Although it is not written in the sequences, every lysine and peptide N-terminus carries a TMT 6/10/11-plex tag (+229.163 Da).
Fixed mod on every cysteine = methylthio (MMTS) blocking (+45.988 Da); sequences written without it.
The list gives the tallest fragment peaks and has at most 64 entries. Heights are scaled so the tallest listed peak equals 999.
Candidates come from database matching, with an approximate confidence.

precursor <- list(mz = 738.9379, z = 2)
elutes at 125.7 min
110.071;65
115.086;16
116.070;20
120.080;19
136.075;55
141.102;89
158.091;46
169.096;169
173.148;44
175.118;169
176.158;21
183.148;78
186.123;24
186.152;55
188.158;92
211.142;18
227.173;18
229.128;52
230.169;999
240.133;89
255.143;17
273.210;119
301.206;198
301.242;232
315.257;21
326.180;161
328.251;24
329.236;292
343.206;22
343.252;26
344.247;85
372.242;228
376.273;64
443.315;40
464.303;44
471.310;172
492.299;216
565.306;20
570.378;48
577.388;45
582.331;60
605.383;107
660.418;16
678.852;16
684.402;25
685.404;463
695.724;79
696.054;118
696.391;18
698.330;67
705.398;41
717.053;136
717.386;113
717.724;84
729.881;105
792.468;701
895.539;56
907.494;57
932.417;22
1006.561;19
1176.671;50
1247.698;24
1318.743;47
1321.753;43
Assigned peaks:
175.118 y1 +R
343.206 y3 +PA
582.331 y6 +PAA
792.468 y8 +PI
907.494 y9 +D
1006.561 y10 +V
1176.671 y12 +AV
301.206 b1 +A
372.242 b2 +A
471.310 b3 +V
570.378 b4 +V
685.404 b5 +D
895.539 b7 +PI
158.091 y1-NH3
229.128 y2-NH3
326.180 y3-NH3
565.306 y6-NH3
273.210 a1
344.247 a2
443.315 a3
141.102 int. PA-CO
169.096 int. PA
183.148 int. PI-CO
211.142 int. PI
240.133 int. PAA
230.169 whole tag
Rank 1: AAVVDPIPAAPAR, high
Modified residues: only the fixed ones; Theoretical neutral mass: 1475.8663 Da; Matched intensity: 63%; Cleavages seen: 8 of 12; Protein match: Alpha-tubulin N-acetyltransferase 1 (Atat1, Q6MG11); Measured neutral mass: 1475.861 Da; Order not fixed by the main ion series: P6-I7, P8-A10, P11-A12

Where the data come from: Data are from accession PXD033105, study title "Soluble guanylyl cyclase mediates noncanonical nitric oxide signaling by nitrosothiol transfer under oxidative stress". Species in the dataset: Mus musculus and Rattus norvegicus. The protein sample was treated with trypsin for digestion. Run on Q Exactive HF.